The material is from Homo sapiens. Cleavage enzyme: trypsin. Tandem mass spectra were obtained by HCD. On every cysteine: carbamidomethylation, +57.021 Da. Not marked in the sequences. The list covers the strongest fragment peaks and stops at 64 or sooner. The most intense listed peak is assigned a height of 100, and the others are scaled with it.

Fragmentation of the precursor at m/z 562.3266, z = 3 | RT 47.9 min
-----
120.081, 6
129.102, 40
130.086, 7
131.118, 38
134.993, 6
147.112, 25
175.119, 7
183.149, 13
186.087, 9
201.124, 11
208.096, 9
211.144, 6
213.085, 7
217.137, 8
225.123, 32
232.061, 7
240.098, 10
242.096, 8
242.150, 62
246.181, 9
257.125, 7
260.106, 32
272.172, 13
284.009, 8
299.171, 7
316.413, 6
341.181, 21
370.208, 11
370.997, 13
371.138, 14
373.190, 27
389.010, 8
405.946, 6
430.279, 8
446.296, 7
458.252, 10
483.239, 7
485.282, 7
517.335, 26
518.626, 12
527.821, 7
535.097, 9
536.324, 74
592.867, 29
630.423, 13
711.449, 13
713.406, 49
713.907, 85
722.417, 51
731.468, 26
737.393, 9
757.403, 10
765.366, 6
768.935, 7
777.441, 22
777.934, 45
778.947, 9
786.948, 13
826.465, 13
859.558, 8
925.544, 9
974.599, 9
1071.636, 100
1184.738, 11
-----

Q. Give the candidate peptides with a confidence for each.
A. {"IQQMLPDKTIASLVK": "very strong, 99%"}

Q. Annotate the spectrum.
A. 129.102 y1-H2O | 130.086 y1-NH3 | 147.112 y1 | 183.149 int. LP-CO | 201.124 int. SL | 211.144 int. LP | 213.085 int. PD | 225.123 b2-NH3 | 242.150 b2 | 246.181 y2 | 257.125 int. QQ | 260.106 int. QM | 341.181 int. PDK | 370.208 b3 | 373.190 int. QML | 430.279 y8(2+) | 446.296 y4 | 483.239 b4-H2O | 517.335 y5 | 536.324 y10(2+) | 592.867 y11(2+) | 630.423 y6 | 713.406 y13-H2O(2+) | 713.907 y13-NH3(2+) | 722.417 y13(2+) | 731.468 y7 | 777.441 y14-H2O(2+) | 777.934 y14-NH3(2+) | 859.558 y8 | 974.599 y9 | 1071.636 y10 | 1184.738 y11

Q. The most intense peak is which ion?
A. The signal at m/z 1071.636 is annotated y10: the last 10 residues (PDKTIASLVK), charge 1+.

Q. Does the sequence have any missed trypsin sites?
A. Missed cleavages: 1; C-terminal to K8.